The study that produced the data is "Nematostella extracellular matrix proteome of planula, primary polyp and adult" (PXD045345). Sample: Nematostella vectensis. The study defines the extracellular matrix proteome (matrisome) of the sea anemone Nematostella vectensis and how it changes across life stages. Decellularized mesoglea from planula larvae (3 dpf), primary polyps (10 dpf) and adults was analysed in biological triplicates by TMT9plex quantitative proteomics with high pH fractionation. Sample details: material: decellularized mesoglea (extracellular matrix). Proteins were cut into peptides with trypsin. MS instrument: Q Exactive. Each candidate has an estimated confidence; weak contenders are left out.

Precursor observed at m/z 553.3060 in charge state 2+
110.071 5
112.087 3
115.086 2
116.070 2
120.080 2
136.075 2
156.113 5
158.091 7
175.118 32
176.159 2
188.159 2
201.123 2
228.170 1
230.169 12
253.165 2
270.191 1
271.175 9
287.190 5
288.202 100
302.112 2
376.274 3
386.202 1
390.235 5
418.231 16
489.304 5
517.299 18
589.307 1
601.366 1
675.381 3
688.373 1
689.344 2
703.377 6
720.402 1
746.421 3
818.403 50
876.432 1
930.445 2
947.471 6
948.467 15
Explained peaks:
| m/z | ion |
|---|---|
| 175.118 | y1 |
| 288.202 | y2 |
| 589.307 | y4 |
| 688.373 | y5 |
| 287.190 | b1 |
| 418.231 | b2 |
| 517.299 | b3 |
| 703.377 | b4 |
| 818.403 | b5 |
| 158.091 | y1-NH3 |
| 270.191 | y2-H2O |
| 271.175 | y2-NH3 |
| 386.202 | y3-NH3 |
| 390.235 | a2 |
| 489.304 | a3 |
| 675.381 | a4 |
| 302.112 | internal WD |
| 112.087 | immonium R-NH3 |
| 230.169 | tag ion |
Rank 1: (tmt)-GMVWDLR
Confidence: 0.99
Alternative assignments: none close
Chemical formula: C47[13C]4H81N12[15N]O12S
Calculated mass: 1104.5953 Da
Mass error: +1.9 ppm
Backbone bonds with an ion: 6 of 6
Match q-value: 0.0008
Protein: Pre-mRNA processing factor 4 (PRP4)-like domain-containing protein (NEMVEDRAFT_v1g241701, A7RZ49)
Position in protein: 383-389
Taxon: Nematostella vectensis
Stretches of unproven order: none